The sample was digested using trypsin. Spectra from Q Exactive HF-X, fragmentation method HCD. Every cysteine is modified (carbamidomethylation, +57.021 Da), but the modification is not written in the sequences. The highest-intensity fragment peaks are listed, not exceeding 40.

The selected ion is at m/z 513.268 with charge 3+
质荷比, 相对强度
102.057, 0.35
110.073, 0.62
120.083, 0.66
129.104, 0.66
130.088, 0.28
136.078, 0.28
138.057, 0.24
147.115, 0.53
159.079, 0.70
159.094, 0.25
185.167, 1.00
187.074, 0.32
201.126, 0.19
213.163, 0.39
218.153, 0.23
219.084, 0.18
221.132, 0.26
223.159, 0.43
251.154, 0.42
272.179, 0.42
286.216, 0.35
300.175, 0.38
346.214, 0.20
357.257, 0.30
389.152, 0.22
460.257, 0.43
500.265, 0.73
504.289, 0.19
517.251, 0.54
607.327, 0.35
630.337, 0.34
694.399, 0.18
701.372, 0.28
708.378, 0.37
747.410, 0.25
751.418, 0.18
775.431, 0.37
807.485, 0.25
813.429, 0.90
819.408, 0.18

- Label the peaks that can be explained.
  [(147.115, "y1"), (218.153, "y2"), (346.214, "y4"), (460.257, "y5"), (607.327, "y6"), (708.378, "y7"), (517.251, "b4"), (630.337, "b5"), (701.372, "b6"), (129.104, "y1-H2O"), (130.088, "y1-NH3"), (201.126, "y2-NH3"), (819.408, "y8-H2O"), (389.152, "internal-LCD"), (102.057, "E immonium"), (120.083, "F immonium")]

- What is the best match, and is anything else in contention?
  KLCDLAETFNGAAK
Confidence: 99%

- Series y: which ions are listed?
  y1, y2, y4, y5, y6 and y7.

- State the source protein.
  phosphomevalonate kinase (MX635_00800, A0AAW8R9D7, Carnobacterium divergens), residues 300 to 313 (shared; other genes: 1).